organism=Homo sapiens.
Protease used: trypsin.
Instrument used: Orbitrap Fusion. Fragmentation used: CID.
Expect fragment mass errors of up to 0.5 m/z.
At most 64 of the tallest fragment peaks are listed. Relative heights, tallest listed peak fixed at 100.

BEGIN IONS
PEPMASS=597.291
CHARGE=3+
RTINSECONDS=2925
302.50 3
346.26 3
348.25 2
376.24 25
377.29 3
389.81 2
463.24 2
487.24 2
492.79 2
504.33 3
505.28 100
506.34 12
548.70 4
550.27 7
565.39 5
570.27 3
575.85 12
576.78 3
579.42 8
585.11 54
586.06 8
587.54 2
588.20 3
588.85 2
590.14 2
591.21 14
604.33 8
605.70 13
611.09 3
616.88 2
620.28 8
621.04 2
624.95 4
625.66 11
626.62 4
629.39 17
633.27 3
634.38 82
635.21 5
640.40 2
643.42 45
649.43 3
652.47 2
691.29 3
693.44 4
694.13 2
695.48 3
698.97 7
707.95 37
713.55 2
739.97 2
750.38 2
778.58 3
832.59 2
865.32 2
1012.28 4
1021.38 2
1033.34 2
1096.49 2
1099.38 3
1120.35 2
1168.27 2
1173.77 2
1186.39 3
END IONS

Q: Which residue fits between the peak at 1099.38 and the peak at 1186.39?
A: The spacing comes out at 87.01. That corresponds to serine (S), residue mass 87.03.

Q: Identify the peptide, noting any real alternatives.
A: YQSHDYAFSSVEK[TMT6plex] (prob. 99%)

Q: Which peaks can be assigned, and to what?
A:
346.26,y4^2
376.24,y1
377.29,y1 isotope
463.24,y6^2
487.24,y2-H2O
505.28,y2
506.34,y2 isotope
550.27,b9^2
585.11,b10-H2O^2 or b10-NH3^2
591.21,prec-H2O^3
604.33,y3
634.38,b11-H2O^2
643.42,b11^2
691.29,y4
707.95,b12^2
778.58,y5
865.32,b7
1012.28,b8
1099.38,b9
1186.39,b10

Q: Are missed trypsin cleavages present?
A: Zero.

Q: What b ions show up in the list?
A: b7, b8, b9, b10, b11 and b12.

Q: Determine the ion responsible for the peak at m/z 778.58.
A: mz=778.58; ion=y5; description=the last 5 residues (SSVEK), charge 1+

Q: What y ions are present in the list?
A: y1, y2, y3, y4, y5 and y6.